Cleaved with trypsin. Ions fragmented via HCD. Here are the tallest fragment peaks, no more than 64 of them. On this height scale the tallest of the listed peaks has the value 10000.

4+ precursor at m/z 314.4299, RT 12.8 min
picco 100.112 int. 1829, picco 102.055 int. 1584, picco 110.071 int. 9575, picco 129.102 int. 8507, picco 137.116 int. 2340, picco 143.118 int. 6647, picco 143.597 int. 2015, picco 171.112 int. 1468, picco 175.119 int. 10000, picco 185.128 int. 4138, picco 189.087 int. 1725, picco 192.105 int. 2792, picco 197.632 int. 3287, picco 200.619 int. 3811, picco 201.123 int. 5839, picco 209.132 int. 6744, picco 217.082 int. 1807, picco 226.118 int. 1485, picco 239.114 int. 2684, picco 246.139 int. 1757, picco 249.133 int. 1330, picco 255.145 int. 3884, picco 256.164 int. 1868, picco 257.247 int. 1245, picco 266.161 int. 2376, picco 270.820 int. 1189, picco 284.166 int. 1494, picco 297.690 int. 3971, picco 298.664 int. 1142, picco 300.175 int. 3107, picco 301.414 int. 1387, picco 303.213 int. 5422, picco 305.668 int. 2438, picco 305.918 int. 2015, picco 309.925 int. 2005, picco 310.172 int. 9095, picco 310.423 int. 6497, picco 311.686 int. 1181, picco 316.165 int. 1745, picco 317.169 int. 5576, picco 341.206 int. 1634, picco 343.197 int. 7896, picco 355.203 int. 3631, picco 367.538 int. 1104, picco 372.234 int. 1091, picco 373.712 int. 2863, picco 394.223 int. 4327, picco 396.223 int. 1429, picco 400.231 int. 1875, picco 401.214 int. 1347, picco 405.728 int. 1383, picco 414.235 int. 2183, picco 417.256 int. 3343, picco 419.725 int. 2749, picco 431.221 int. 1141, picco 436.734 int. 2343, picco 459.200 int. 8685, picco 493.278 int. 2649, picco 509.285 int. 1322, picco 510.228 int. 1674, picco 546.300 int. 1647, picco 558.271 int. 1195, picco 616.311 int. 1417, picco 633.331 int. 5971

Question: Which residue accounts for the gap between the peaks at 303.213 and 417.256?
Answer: That is a gap of 114.043, so it matches asparagine (N) (residue mass 114.043).

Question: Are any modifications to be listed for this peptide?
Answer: Yes, it carries deamidation on Q7.

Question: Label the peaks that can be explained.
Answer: imm(H) 110.071 | y2-NH3(2+) 143.597 | y1 175.119 | internal-SQ(+0.98)-CO 189.087 | b3(2+) 197.632 | y3-NH3(2+) 200.619 | internal-IS 201.123 | y3(2+) 209.132 | internal-SQ(+0.98) 217.082 | b4-H2O(2+) 246.139 | b2-NH3 249.133 | b4(2+) 255.145 | b2 266.161 | y2 303.213 | prec-H2O(4+) 309.925 | prec-NH3(4+) 310.172 | prec-NH3(4+) isotope 310.423 | b5(2+) 311.686 | y5(2+) 317.169 | b6(2+) 355.203 | y6(2+) 373.712 | y3-NH3 400.231 | y3 417.256 | b7(2+) 419.725 | y7(2+) 431.221 | b4 509.285 | y4 546.300 | y5-NH3 616.311 | y5 633.331

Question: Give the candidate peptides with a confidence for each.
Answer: HKKDISQ(+0.98)NKR - good, 95%

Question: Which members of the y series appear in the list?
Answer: y1, y2, y3, y4, y5, y6 and y7.

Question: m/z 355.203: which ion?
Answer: The signal at m/z 355.203 corresponds to b6(2+), namely the first 6 residues (HKKDIS), charge 2+.

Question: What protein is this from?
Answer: Heat shock 70 kDa protein 1-like (HSPA1L, P34931), residues 251 to 260; number of other genes with the same peptide: 2.